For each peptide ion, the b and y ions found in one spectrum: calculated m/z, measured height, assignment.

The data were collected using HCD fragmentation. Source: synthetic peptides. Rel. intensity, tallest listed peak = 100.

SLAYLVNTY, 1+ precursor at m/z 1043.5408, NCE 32
182.081,3 <y1>
201.123,30 <b2>
272.160,100 <b3>
283.129,11 <y2>
397.172,6 <y3>
435.224,72 <b4>
548.308,42 <b5>
647.376,7 <b6>
862.467,3 <b8>

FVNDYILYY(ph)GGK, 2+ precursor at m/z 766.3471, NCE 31
147.113,4 <y1>
204.134,3 <y2>
247.144,34 <b2>
261.156,18 <y3>
361.187,10 <b3>
476.214,19 <b4>
504.185,49 <y4>
639.277,6 <b5>
667.249,74 <y5>
752.361,2 <b6>
780.333,100 <y6>
893.417,53 <y7>
1056.480,31 <y8>
1171.507,20 <y9>
1285.550,50 <y10>
1384.618,3 <y11>

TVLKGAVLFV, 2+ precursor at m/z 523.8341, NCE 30
118.086,34 <y1>
201.123,21 <b2>
265.155,85 <y2>
314.207,5 <b3>
335.218,2 <b7++>
378.239,1 <y3>
391.760,3 <b8++>
442.302,2 <b4>
570.361,8 <b6>
669.429,45 <b7>
733.461,3 <y7>
782.513,100 <b8>
846.545,20 <y8>
929.582,16 <b9>

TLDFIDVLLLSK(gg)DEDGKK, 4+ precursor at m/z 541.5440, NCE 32
147.113,11 <y1>
215.139,18 <b2>
275.208,1 <y2>
330.166,24 <b3>
332.229,13 <y3>
378.531,1 <y9+++>
416.226,2 <y10+++>
447.256,7 <y4>
453.921,1 <y11+++>
467.235,9 <y7++>
477.234,19 <b4>
510.751,54 <y8++>
567.293,95 <y9++>
576.299,10 <y5>
590.318,10 <b5>
623.836,100 <y10++>
680.378,50 <y11++>
691.326,23 <y6>
705.345,31 <b6>
729.912,11 <y12++>
787.425,33 <y13++>
804.414,17 <b7>
843.967,16 <y14++>
917.498,5 <b8>
933.464,11 <y7>
1020.496,44 <y8>
1133.580,18 <y9>
1246.664,4 <y10>

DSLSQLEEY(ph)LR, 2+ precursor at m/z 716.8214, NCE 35
175.119,35 <y1>
203.066,30 <b2>
288.203,5 <y2>
316.150,14 <b3>
403.182,11 <b4>
531.233,32 <y3>
660.275,50 <y4>
789.318,42 <y5>
902.402,100 <y6>
1117.493,74 <y8>

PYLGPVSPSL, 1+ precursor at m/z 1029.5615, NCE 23
261.123,1 <b2>
316.187,7 <y3>
374.207,4 <b3>
403.219,5 <y4>
431.229,5 <b4>
528.282,1 <b5>
599.340,31 <y6>
627.350,35 <b6>
656.361,44 <y7>
714.382,100 <b7>
769.445,23 <y8>
811.435,4 <b8>
898.467,11 <b9>
932.509,2 <y9>

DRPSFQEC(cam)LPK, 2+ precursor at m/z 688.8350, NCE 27
244.166,100 <y2>
272.135,13 <b2>
510.714,7 <b8++>
517.280,7 <y4>
553.271,7 <y9++>
631.322,73 <y10++>
860.390,13 <b7>
1020.420,20 <b8>
1105.535,40 <y9>
1133.504,67 <b9>

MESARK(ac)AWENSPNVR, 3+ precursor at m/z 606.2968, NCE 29
175.119,4 <y1>
243.145,4 <y4++>
261.090,16 <b2>
286.661,2 <y5++>
348.122,2 <b3>
373.187,3 <b6++>
388.230,2 <y3>
408.705,4 <b7++>
485.283,28 <y4>
501.745,8 <b8++>
566.266,9 <b9++>
572.315,15 <y5>
575.261,1 <b5>
666.804,3 <b11++>
686.358,38 <y6>
699.865,4 <y11++>
735.384,10 <y12++>
745.366,3 <b6>
778.900,100 <y13++>
815.401,22 <y7>
816.403,23 <b7>
843.421,46 <y14++>
1001.480,11 <y8>
1002.483,14 <b8>
1072.517,2 <y9>
1131.525,5 <b9>

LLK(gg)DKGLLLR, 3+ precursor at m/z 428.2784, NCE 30
175.119,14 <y1>
227.175,9 <b2>
288.203,9 <y2>
350.247,5 <y6++>
401.287,22 <y3>
407.761,6 <y7++>
441.774,1 <b7++>
469.313,3 <b3>
514.371,6 <y4>
528.830,100 <y8++>
571.393,32 <y5>
584.340,2 <b4>
585.372,77 <y9++>
699.488,15 <y6>
712.435,1 <b5>
769.457,5 <b6>
814.515,22 <y7>
882.541,3 <b7>

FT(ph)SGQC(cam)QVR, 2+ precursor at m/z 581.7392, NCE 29
175.119,37 <y1>
274.187,19 <y2>
329.090,14 <b2>
345.671,6 <y5++>
402.246,16 <y3>
417.698,7 <y7++>
562.277,61 <y4>
690.335,25 <y5>
747.357,81 <y6>
834.389,100 <y7>
1015.403,7 <y8>

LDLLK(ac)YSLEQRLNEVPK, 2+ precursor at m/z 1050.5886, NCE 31
147.113,17 <y1>
229.118,4 <b2>
244.166,100 <y2>
342.202,31 <b3>
343.234,5 <y3>
455.286,4 <b4>
625.392,13 <b5>
788.455,6 <b6>
823.449,5 <y13++>
855.505,5 <y7>
879.475,16 <b14++>
879.991,14 <y14++>
936.533,20 <y15++>
983.563,6 <y8>
1112.606,5 <y9>
1225.690,6 <y10>
1312.722,24 <y11>
1475.785,28 <y12>
1628.901,6 <b13>
1645.891,12 <y13>
1757.943,28 <b14>
1758.975,6 <y14>
1857.012,35 <b15>

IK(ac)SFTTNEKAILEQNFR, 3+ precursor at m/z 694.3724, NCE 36
175.119,19 <y1>
284.197,36 <b2>
371.229,5 <b3>
436.230,5 <y3>
564.289,30 <y4>
693.331,40 <y5>
782.410,13 <y13++>
806.416,74 <y6>
855.944,5 <y14++>
899.460,39 <y15++>
919.500,67 <y7>
984.513,7 <y16++>
990.537,100 <y8>
1118.632,38 <y9>
1247.674,18 <y10>
1361.717,19 <y11>
1462.765,12 <y12>